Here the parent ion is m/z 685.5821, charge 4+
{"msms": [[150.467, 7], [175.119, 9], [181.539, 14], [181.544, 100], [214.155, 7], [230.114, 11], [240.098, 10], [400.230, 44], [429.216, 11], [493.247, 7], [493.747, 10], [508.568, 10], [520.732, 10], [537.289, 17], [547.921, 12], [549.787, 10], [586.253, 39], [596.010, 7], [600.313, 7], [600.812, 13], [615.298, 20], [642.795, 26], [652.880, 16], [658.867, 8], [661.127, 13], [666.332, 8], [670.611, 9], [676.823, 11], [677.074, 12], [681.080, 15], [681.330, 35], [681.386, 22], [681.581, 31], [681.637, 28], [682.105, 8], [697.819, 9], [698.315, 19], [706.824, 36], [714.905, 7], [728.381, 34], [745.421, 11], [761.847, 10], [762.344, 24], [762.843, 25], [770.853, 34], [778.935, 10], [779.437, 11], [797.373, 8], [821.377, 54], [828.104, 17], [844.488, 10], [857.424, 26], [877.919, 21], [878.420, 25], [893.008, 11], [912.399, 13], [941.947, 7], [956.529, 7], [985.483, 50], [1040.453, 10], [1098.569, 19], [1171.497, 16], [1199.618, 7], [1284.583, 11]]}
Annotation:
| m/z | ion |
|---|---|
| 821.38 | y13(2+) |
| 985.48 | b8 |
| 400.23 | y3 |
| 586.25 | y9(2+) |
| 706.82 | y11(2+) |
| 681.33 | parent-NH3(4+) |
| 728.38 | b6 |
| 770.85 | y12(2+) |
| 681.58 | parent-NH3(4+) M+1 |
| 642.80 | y10(2+) |
| 857.42 | b7 |
| 878.42 | y14(2+) M+1 |
| 762.84 | y12-NH3(2+) M+1 |
| 762.34 | y12-NH3(2+) |
| 877.92 | y14(2+) |
| 615.30 | b5 |
| 698.32 | y11-NH3(2+) |
| 1098.57 | b9 |
| 537.29 | y4 |
| 1171.50 | y9 |
| 681.08 | parent-H2O(4+) |
| 912.40 | y7 |
| 547.92 | y13(3+) |
| 429.22 | b7(2+) |
| 230.11 | TQ internal |
| 1284.58 | y10 |
| 1040.45 | y8 |
| 520.73 | y8(2+) |
| 549.79 | b9(2+) |
| 761.85 | y12-H2O(2+) |
| 697.82 | y11-H2O(2+) |
| 175.12 | y1 |
| 666.33 | y5 |
| 797.37 | y6 |
| 941.95 | y15(2+) |
| 493.25 | b8(2+) |
| 1199.62 | b10 |
| 600.31 | b10(2+) |
First choice: KEVEELEQLTQQLMQDMEHPQR [0.99]
Formula: C114H187N33O41S2
Monoisotopic mass: 2738.3004 Da
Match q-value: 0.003
Protein's organism: Homo sapiens

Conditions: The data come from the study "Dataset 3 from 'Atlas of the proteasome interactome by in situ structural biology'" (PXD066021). The analysed material came from Homo sapiens. The sample: strain: HCT116; material: cells; genotype: RPN11 biotin-TEV tagged knock-in; treatment: in situ SDA UV crosslinking. Digest: trypsin. Instrument for these spectra: Orbitrap Eclipse.